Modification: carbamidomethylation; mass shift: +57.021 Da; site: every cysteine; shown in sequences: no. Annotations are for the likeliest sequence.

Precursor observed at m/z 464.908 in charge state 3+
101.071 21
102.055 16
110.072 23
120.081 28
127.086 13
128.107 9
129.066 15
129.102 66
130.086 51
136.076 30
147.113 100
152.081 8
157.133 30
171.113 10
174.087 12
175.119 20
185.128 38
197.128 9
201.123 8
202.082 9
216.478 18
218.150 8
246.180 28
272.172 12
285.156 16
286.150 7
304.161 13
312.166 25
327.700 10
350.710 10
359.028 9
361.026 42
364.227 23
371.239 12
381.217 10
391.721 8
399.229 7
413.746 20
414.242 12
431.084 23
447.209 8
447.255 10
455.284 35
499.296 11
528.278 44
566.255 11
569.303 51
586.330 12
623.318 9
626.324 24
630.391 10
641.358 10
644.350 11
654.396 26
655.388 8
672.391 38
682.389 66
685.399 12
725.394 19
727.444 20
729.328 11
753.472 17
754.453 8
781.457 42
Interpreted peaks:
* 147.11 = y1
* 218.15 = y2
* 381.22 = y3
* 623.32 = y5
* 312.17 = y5^2+
* 286.15 = b2
* 399.23 = b3
* 528.28 = b4
* 641.36 = b5
* 129.10 = y1-H2O
* 130.09 = y1-NH3
* 201.12 = y2-NH3
* 102.06 = a1
* 371.24 = a3
* 101.07 = imm(Q)
* 136.08 = imm(Y)
Suggested sequence: ERIEIEQNYAK
Assignment confidence: 99%
Formula: C60H97N17O21; Monoisotopic mass: 1391.7045 Da; Cleavages seen: 8 of 10; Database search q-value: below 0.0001; Measured neutral mass: 1391.702 Da; Order not shown by the fragments: E1-R2, Q7-N8

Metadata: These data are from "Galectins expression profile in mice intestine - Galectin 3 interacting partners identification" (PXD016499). Taxonomy: Mus musculus. Conditions of this sample: strain: C57BL/6; material: jejunum enterocytes. For digestion, trypsin was used. MS2 fragmentation method: HCD.